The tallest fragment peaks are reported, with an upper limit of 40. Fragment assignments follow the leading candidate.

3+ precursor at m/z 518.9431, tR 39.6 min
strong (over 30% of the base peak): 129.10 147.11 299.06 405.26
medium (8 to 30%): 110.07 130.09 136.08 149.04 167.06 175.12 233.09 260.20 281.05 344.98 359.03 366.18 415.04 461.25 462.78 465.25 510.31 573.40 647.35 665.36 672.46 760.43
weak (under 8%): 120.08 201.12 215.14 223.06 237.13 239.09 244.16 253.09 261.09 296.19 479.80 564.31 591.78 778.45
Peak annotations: y1 (147.11), y2 (260.20), b10++ (591.78), y1-H2O (129.10), y1-NH3 (130.09)
Sequence: [-17.0265]-QKERLEGENDLLK (confidence 90%)
PTMs: cyclisation to pyroglutamate on the N-terminus
Mass error: +1.6 ppm
Explained intensity: 22%
Bonds covered: 3 of 12
From protein: Calcium-binding and coiled-coil domain-containing protein 2 (CALCOCO2, Q13137)
Organism: Homo sapiens
Observed mass: 1553.807 Da
Further peaks fit a co-eluting peptide: LDHVVTIIK, charge 2, m/z 519.32; its peaks: b3 (366.18), b4 (465.25), b5 (564.31), y5 (573.40), b6 (665.36), y6 (672.46), b7 (778.45)

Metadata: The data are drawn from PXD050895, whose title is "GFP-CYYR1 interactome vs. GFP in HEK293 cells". In terms of species, the sample is from Homo sapiens. Sample details: strain: HEK293; material: cell lysate; extract: GFP-Trap affinity pull-down. The peptides result from digestion with trypsin. Instrument and fragmentation method: Q Exactive HF-X, HCD.